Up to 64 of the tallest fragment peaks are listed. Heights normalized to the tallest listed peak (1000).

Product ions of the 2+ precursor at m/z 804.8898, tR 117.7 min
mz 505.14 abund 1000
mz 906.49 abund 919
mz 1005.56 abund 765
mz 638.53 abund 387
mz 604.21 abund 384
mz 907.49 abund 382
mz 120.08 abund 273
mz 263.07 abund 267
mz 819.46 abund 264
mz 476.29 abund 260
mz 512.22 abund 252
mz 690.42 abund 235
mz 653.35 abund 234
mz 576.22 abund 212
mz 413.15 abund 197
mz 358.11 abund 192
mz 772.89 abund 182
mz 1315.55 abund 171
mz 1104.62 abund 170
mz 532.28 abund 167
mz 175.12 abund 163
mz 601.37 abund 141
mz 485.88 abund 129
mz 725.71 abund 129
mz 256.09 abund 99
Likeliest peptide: C(+39.99)VDM(+15.99)VVSELTSTIR
Confidence: 0.70
Close rivals: none of these - 0.30
Precursor neutral mass: 1607.765 Da
Identified fragments:
mz 505.14 abund 1000 "b4"
mz 906.49 abund 919 "y8"
mz 1005.56 abund 765 "y9"
mz 638.53 abund 387 "?"
mz 604.21 abund 384 "b5"
mz 907.49 abund 382 "?"
mz 120.08 abund 273 "?"
mz 263.07 abund 267 "DM(+15.99) internal"
mz 819.46 abund 264 "y7"
mz 476.29 abund 260 "y4"
mz 512.22 abund 252 "?"
mz 690.42 abund 235 "y6"
mz 653.35 abund 234 "?"
mz 576.22 abund 212 "a5"
mz 413.15 abund 197 "?"
mz 358.11 abund 192 "b3"
mz 772.89 abund 182 "precursor-CH4SO^2+"
mz 1315.55 abund 171 "?"
mz 1104.62 abund 170 "y10"
mz 532.28 abund 167 "?"
mz 175.12 abund 163 "y1"
mz 601.37 abund 141 "?"
mz 485.88 abund 129 "?"
mz 725.71 abund 129 "?"
mz 256.09 abund 99 "?"

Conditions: The sample was prepared from Mus musculus. Recorded for this sample: material: brain tryptic digest; dose: 100 ng peptide injected. Protein cleavage by trypsin. Note that the data were acquired on Q Exactive with HCD fragmentation.